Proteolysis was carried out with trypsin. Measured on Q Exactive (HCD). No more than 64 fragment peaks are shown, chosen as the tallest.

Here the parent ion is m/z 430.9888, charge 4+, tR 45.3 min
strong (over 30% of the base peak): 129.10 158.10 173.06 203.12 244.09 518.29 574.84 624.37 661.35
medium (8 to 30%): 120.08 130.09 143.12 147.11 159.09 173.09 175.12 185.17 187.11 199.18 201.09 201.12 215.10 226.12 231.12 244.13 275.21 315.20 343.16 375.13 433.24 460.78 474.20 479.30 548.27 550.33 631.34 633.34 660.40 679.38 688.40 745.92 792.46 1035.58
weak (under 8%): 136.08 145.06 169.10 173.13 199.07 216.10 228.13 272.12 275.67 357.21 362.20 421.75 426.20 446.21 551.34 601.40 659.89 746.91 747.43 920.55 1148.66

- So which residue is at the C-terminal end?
  Lysine [K].

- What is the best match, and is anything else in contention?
  * MVDGAVLDKLEAGFKK	99%

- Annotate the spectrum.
  a2 203.12
y10(2+) 574.84
y1-H2O 129.10
int DGA 244.09
int DG 173.06
y9(2+) 518.29
y11(2+) 624.37
y14(2+) 745.92
y7 792.46
int EA-CO 173.09
y6 679.38
y13(2+) 688.40
y1 147.11
int EA 201.09
int VDGA 343.16
Imm-F 120.08
y5 550.33
b2 231.12
y8(2+) 460.78
y1-NH3 130.09
y9 1035.58
int VD-CO 187.11
int VD 215.10
y4 479.30
b5 474.20
int DK 244.13
y2 275.21
y12(2+) 659.89
int LDK 357.21
int DG-CO 145.06
y8 920.55
int GAV 228.13
int VDG 272.12
y10 1148.66
y5(2+) 275.67
a5 446.21

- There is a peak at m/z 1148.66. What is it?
  At m/z 1148.66: y10, corresponding to the last 10 residues (LDKLEAGFKK), charge 1+.

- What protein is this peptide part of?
  arginine kinase (PSYICH_LOCUS4145, A0A9P0CNS8), residues 1 to 16.

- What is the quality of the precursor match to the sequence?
  Theoretical m/z = 430.9880, thus error = +1.8 ppm.